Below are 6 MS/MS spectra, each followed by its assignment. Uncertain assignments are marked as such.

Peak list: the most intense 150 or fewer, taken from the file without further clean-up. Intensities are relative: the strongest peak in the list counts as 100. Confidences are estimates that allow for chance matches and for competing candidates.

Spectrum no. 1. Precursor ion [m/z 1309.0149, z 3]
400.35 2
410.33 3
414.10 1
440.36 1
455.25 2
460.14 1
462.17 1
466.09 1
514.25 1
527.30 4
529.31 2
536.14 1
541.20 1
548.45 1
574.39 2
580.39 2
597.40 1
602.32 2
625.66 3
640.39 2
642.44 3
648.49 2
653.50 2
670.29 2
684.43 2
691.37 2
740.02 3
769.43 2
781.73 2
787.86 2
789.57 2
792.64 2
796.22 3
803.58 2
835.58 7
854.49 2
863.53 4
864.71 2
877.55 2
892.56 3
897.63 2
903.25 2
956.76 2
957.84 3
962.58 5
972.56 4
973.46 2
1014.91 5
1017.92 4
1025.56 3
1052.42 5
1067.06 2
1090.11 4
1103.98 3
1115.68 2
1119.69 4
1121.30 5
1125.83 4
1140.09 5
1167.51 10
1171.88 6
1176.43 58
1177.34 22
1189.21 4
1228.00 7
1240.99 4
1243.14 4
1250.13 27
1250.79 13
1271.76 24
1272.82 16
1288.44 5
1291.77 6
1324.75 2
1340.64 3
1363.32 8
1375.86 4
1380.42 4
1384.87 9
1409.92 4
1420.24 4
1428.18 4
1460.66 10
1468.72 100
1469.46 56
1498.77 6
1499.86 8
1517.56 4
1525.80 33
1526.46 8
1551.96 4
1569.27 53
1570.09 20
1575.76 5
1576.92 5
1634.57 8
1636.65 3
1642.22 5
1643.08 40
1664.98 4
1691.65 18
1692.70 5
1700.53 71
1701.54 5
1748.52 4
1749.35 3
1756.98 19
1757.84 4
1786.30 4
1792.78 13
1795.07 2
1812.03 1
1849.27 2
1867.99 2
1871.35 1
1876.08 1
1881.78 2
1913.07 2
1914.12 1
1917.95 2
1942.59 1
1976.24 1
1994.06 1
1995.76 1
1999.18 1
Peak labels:
  691.37 y6
  863.53 y8 +AT
  962.58 y9 +V
  1271.76 y12 +PLV
  1384.87 y13 +L
  1913.07 y17
  1176.43 y21 2+
  1250.13 y22 2+ +F
  1468.72 y26 2+
  1525.80 y27 2+ +N
  1569.27 y28 2+ +S
  527.30 b6
  642.44 b7 +D
  1167.51 y21-H2O 2+ or y21-NH3 2+
  864.71 y8 isotope
  1272.82 y12 isotope
  1914.12 y17 isotope
First choice: GADVAIDFSNPNLLFPLLDEDFHLPLVVATTGEKEK
Est. probability: 99%
Other candidates: none close

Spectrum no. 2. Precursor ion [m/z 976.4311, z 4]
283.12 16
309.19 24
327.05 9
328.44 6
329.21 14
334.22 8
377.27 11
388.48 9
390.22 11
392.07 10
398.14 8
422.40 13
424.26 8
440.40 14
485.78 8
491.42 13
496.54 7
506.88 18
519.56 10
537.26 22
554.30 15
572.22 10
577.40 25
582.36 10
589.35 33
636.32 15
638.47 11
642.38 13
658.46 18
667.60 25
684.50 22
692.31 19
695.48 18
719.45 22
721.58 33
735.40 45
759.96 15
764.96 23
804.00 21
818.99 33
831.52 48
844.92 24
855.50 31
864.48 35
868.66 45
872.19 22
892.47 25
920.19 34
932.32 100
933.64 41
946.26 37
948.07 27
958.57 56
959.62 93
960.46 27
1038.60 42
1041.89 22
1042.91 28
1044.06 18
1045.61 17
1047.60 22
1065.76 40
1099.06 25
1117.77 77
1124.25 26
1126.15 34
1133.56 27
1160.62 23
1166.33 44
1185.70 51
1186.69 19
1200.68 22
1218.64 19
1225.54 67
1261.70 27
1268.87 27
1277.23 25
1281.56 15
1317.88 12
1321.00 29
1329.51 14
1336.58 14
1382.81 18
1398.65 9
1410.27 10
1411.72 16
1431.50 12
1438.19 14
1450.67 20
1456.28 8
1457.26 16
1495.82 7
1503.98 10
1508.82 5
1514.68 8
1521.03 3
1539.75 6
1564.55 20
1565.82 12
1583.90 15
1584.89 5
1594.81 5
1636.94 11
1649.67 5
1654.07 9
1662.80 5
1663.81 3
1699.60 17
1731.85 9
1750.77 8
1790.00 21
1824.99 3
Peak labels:
  577.40 y5
  692.31 y6 +D
  864.48 y8 +AT
  496.54 y9 2+ +Q
  589.35 y11 2+ +NA
  390.22 b5
  537.26 b6 +F
  695.48 b8 +GT
  1456.28 b30 2+
  1160.62 y11-NH3
  1539.75 b17-NH3
  1411.72 b29-H2O 2+
First choice: SGSTGFGTSVNTSSNATSKDESFTSNSSNAQATDSVSER
Est. probability: 60%
Other candidates: none close

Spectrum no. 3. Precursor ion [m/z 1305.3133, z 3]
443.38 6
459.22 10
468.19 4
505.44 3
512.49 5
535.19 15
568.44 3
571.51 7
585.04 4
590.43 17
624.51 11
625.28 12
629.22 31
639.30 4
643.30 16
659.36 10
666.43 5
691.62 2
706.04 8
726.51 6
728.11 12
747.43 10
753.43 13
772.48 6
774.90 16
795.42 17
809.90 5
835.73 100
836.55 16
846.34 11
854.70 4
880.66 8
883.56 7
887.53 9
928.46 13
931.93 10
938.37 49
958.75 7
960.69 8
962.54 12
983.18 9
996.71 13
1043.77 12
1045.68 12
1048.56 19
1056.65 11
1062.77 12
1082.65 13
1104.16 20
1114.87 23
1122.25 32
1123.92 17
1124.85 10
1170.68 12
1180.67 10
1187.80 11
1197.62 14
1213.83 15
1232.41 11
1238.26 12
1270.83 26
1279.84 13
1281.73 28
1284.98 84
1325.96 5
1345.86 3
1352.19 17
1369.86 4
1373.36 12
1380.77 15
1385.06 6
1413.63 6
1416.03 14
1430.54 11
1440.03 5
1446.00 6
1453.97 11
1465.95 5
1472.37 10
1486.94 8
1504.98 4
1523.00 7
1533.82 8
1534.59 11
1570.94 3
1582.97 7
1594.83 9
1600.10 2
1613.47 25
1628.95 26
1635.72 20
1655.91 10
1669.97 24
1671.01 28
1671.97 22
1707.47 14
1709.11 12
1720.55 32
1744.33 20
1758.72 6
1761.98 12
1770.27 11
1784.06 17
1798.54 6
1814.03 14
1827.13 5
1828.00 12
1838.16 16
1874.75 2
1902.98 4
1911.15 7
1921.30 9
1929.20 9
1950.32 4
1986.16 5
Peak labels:
  590.43 y5
  1213.83 y10
  1669.97 y15
  835.73 y15 2+
  1986.16 y18 +TSQ
  1122.25 y21 2+ +SGL
  1187.80 y22 2+ +M
  1744.33 y34 2+
  883.56 b9
  996.71 b10 +I
  1453.97 b15
  1929.20 b20
  1570.94 b31 2+
  1082.65 y9-H2O
  753.43 b8-NH3
  1523.00 b16-H2O
  1911.15 b20-H2O
First choice: QAIDAGVDIIDTAVASMSGLTSQPSANSLYYALNGFPR
Est. probability: 90%
Other candidates: none close

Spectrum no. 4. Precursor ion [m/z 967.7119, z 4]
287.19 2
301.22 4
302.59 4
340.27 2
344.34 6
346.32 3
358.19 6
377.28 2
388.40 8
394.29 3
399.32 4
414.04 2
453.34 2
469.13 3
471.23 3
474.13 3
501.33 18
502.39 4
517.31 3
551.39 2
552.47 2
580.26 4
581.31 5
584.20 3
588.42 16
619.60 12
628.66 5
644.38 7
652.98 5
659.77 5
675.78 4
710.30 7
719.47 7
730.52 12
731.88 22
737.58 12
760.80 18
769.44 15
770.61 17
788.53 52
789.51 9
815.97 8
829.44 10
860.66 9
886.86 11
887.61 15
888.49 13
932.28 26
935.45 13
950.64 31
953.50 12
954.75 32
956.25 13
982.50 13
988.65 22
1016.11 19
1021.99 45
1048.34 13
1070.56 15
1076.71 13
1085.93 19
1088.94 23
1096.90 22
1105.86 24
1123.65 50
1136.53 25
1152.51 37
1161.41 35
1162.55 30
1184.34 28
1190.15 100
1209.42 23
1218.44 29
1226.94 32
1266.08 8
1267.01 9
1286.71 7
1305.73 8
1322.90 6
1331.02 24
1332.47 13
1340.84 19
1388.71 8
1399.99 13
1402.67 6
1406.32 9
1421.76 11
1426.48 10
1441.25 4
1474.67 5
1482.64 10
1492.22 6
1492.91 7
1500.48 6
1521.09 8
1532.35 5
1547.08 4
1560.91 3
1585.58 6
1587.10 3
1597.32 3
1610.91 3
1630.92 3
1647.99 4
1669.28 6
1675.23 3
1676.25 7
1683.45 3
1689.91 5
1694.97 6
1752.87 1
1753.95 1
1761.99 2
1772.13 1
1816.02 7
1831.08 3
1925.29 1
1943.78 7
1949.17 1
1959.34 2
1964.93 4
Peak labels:
  301.22 y3 +GPK
  388.40 y4 +S
  501.33 y5 +L
  588.42 y6 +S
  788.53 y8 +EA
  887.61 y9 +V
  988.65 y10 +T
  950.64 y26 3+
  1474.67 y27 2+ +V
  1021.99 y28 3+ +D
  760.80 b12 2+
  1105.86 b18 2+
  737.58 b18 3+
  1226.94 b20 2+ +IE
  1340.84 b22 2+ +LD
  1070.56 b27 3+
  1123.65 b29 3+ +AS
  1190.15 b31 3+ +LS
  1286.71 y13-NH3
  1482.64 b25-NH3 2+ or b25-H2O 2+
  502.39 y5 isotope
  789.51 y8 isotope
First choice: QNHMFFDVEKEDPNYTDVIELDLSTVEASLSGPK
Est. probability: 90%
Other candidates: none close

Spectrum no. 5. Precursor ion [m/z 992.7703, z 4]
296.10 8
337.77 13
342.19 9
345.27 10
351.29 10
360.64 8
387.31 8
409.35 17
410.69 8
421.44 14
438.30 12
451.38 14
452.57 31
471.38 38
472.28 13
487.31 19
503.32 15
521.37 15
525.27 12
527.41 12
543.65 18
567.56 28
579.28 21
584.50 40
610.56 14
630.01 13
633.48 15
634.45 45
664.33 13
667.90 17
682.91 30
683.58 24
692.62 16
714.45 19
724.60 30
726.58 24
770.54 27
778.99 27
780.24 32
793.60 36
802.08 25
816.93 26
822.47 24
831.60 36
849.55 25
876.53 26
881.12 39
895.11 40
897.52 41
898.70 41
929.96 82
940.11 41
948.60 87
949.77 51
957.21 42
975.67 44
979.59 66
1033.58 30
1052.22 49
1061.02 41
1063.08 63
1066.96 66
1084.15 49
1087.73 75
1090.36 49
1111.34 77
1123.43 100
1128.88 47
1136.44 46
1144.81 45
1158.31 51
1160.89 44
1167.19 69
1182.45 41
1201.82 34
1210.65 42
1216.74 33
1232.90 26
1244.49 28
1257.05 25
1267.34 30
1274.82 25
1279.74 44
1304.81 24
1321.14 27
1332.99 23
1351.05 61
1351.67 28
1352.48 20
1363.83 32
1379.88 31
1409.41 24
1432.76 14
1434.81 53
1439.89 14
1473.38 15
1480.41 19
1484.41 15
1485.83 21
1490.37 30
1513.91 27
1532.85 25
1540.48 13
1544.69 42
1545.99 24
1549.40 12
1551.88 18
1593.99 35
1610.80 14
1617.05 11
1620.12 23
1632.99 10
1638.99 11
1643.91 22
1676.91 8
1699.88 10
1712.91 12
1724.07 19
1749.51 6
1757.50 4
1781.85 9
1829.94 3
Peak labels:
  471.38 y4
  584.50 y5 +I
  683.58 y6 +V
  342.19 y6 2+
  770.54 y7 +S
  929.96 y18 2+
  1244.49 y24 2+
  948.60 b17 2+
  1321.14 b24 2+
  1434.81 b26 2+ +IN
  957.21 b26 3+
  1513.91 b28 2+ +TG
  1066.96 b30 3+ +AT
  1749.51 b33 2+ +SVI
  1274.82 b36 3+ +PNI
  1033.58 y29 3+ or b29 3+
  1540.48 b29-H2O 2+ or y29-H2O 2+
  1549.40 b29 2+ or y29 2+
  472.28 y4 isotope
First choice: SNTEVNLLDQHDDIVDSITAPHIIINTGATSVIPNIK
Est. probability: 90%
Other candidates: none close

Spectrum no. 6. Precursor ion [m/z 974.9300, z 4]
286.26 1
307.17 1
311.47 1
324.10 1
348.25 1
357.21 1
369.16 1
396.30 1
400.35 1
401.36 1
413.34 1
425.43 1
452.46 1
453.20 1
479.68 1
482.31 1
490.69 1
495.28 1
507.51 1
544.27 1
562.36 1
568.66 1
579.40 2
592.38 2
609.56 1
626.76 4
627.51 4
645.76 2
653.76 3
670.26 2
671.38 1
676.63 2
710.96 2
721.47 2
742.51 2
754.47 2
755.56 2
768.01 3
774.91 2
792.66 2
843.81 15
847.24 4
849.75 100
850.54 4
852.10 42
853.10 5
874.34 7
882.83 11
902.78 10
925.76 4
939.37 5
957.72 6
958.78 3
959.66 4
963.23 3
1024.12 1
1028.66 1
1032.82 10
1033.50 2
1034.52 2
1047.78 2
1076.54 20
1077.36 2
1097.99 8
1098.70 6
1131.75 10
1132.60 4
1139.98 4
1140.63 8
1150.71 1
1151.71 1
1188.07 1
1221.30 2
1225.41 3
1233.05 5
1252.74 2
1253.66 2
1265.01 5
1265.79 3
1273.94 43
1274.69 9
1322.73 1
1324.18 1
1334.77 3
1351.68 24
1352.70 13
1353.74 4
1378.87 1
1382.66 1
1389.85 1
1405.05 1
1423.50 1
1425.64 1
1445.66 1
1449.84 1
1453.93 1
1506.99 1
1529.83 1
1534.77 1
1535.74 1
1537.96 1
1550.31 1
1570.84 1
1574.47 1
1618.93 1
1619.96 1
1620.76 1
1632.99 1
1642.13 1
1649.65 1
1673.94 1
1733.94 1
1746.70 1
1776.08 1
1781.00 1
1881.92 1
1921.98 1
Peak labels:
  653.76 y11 2+
  645.76 y17 3+
  1032.82 y18 2+ +E
  1139.98 y20 2+ +QS
  1225.41 y22 2+ +GL
  1273.94 y23 2+ +P
  849.75 y23 3+
  882.83 y24 3+ +V
  925.76 y25 3+ +E
  1252.74 b10
  626.76 b10 2+
  1351.68 b11 +V
  1352.70 b11 isotope
First choice: TTDYEKQEQEVPGLQSEM[+15.9949]TPAPDC[+71.0371]GEASYQGHQR
Est. probability: 55%
Other candidates: TTDYEKQEQEVPGLQSEMTPAP[+15.9949]DC[+71.0371]GEASYQGHQR (confidence 20%); TTDYEKQEQEVPGLQSEMTP[+15.9949]APDC[+71.0371]GEASYQGHQR (confidence 5%); TTDYEKQEQEVPGLQSEMTPAPDC[+71.0371]GEASYQGH[+15.9949]QR (confidence 5%)

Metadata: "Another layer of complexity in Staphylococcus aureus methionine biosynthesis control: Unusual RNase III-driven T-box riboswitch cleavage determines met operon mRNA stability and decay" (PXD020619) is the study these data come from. Derived from Staphylococcus aureus subsp. aureus str. Newman. The sample: strain: Newman; material: cells; medium: chemically defined medium without methionine; treatment: methionine addition after methionine deprivation; dose: 10 mM methionine. The proteins were cleaved with trypsin. Fragments were measured at unit resolution, so match them within 0.5 m/z.